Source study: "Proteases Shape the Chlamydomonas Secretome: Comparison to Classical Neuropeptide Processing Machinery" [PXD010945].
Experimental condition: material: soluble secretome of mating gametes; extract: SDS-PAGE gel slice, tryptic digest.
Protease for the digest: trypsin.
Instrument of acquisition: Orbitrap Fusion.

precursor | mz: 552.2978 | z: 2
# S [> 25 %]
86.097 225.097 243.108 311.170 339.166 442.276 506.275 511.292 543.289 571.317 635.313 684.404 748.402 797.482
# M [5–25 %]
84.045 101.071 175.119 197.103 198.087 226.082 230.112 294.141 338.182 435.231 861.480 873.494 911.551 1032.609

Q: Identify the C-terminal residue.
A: Arginine (R).

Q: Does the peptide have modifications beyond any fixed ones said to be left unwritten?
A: Yes, list oxidation on M7.

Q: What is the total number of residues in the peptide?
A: It contains 9 residues.

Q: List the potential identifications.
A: QNILEAM[+15.9949]IR
Assignment confidence: 99%

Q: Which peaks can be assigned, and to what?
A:
mz,ion
84.045,E-H2O immonium
86.097,L/I immonium
101.071,a1
175.119,y1
225.097,b2-H2O
226.082,b2-NH3
243.108,b2
338.182,b3-H2O
339.166,b3-NH3
435.231,y3
442.276,y4-CH4SO
506.275,y4
543.289,p-H2O^2
571.317,y5-CH4SO
635.313,y5
684.404,y6-CH4SO
748.402,y6
797.482,y7-CH4SO
861.480,y7

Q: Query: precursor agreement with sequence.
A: Calc. m/z 552.2975, error +0.5 ppm.

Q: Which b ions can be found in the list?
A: b2.

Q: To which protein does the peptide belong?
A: Importin N-terminal domain-containing protein (CHLRE_13g562450v5, A0A2K3CZ13), residues 98 to 106.